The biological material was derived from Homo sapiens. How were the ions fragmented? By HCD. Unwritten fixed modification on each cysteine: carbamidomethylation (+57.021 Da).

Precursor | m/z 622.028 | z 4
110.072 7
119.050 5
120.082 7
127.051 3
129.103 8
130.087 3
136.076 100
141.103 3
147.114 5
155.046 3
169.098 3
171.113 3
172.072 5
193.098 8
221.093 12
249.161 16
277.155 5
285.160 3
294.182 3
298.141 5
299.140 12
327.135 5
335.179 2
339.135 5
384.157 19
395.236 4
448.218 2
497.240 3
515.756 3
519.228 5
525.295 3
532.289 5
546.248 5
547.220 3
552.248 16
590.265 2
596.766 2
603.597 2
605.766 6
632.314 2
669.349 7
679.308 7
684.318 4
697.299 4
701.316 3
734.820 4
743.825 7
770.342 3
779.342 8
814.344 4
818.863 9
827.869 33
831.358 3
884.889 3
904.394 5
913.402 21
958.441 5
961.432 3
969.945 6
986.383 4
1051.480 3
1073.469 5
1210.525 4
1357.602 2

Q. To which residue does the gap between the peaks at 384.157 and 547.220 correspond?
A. The gap is 163.063, which matches tyrosine (Y), residue mass 163.063.

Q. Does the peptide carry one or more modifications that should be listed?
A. The answer is no.

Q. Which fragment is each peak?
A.
y(1) +K: 147.114
y(2) +F: 294.182
y(4) +HT: 532.289
y(5) +H: 669.349
y(5)(2+): 335.179
y(8) +SSD: 958.441
y(9) +D: 1073.469
y(10) +H: 1210.525
y(10)(2+): 605.766
y(11) +F: 1357.602
y(11)(2+): 679.308
y(12)(2+) +E: 743.825
y(13)(2+) +A: 779.342
y(14)(2+) +P: 827.869
y(14)(3+): 552.248
y(15)(2+) +N: 884.889
y(15)(3+): 590.265
y(16)(2+) +G: 913.402
y(17)(2+) +L: 969.945
y(18)(2+) +Y: 1051.480
y(18)(3+): 701.316
b(2) +YG: 221.093
b(3) +Y: 384.157
b(4) +Y: 547.220
y(1)-H2O: 129.103
y(1)-NH3: 130.087
y(2)-NH3: 277.155
y(10)-H2O(2+): 596.766
y(12)-H2O(2+): 734.820
y(13)-H2O(2+): 770.342
y(14)-H2O(2+): 818.863
y(16)-H2O(2+): 904.394
y(17)-NH3(2+): 961.432
b(7)-NH3: 814.344
a(2): 193.098
a(4): 519.228
internal PA-CO: 141.103
internal PA: 169.098
internal LG: 171.113
internal GN: 172.072
internal PAE: 298.141
internal YY-CO: 299.140
internal YY: 327.135
internal YLGN: 448.218
internal GYYL: 497.240
internal PAEFHD: 697.299
immonium H: 110.072
immonium F: 120.082
immonium Y: 136.076

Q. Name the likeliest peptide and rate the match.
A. YGYYLGNPAEFHDSSDHHTFK
Confidence: 99%

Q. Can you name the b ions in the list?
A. b2, b3 and b4.